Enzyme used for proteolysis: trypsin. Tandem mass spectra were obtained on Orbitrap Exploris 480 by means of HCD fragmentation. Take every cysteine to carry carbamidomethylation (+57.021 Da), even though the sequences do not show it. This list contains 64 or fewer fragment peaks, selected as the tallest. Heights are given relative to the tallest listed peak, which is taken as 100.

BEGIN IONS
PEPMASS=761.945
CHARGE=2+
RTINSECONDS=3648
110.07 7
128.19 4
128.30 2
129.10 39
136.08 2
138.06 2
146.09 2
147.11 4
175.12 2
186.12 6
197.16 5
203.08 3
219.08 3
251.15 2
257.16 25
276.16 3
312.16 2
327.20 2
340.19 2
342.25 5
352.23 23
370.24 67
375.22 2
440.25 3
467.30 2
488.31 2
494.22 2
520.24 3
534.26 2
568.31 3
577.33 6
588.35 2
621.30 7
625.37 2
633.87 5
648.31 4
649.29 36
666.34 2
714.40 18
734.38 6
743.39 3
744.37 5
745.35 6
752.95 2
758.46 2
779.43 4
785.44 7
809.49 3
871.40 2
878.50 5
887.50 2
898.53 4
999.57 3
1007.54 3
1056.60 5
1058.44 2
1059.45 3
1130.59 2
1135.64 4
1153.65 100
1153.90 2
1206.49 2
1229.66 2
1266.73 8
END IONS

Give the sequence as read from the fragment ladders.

With a charge of 2+, the precursor at m/z 761.945 amounts to 1521.875 Da as a neutral molecule.

y series from the C-terminal end, starting value H2O + H+ (19.018):
y1 147.11: +128.09 = K
y2 276.16: +129.05 = E
y3 375.22: +99.06 = V
y4 488.31: +113.09 = L/I
y6 714.40: +226.09 = perhaps E + P (order unknown)
y7 785.44: +71.04 = A
y8 898.53: +113.09 = L/I
y9 999.57: +101.04 = T
y10 1056.60: +57.03 = G
y11 1153.65: +97.05 = P
y12 1266.73: +113.08 = L/I
Step from the final y ion to the whole peptide (MH+): 256.15 = perhaps K + Q (order unknown)

Stepping through the b ions from the N-terminus, beginning from a proton (1.007):
b 257.16: +256.15 = perhaps K + Q (order unknown)
b 370.24: +113.08 = L/I
b 467.30: +97.06 = P
b 625.37: +158.07 = perhaps A + S, or G + T (order unknown)
b 809.49: +184.12 = perhaps A + L/I (order unknown)

Combined: {256.15}LPGTLA{226.09}LVEK. These steps give only the mass of each gap. Any L could be I.

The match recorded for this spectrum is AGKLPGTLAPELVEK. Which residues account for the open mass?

- AGK: calculated 256.154, observed 256.15
- PE: calculated 226.095, observed 226.09
Total: 1521.877 Da calculated, 1521.875 Da from the precursor.

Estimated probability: 0.99
What each peak is: 1153.65 y11 | 370.24 b4 | 129.10 y1-H2O | 257.16 b3 | 352.23 b4-H2O | 714.40 y6 | 1266.73 y12 | 785.44 y7 | 186.12 int(GK) | 577.33 y11(2+) | 1056.60 y10 | 342.25 a4 | 633.87 y12(2+) | 1135.64 y11-H2O | 147.11 y1 | 898.53 y8 | 276.16 y2 | 809.49 b9 | 440.25 int(PGTLA) | 999.57 y9 | 752.95 parent-H2O(2+) | 375.22 y3 | 625.37 b7 | 488.31 y4 | 340.19 int(PEL) | 467.30 b5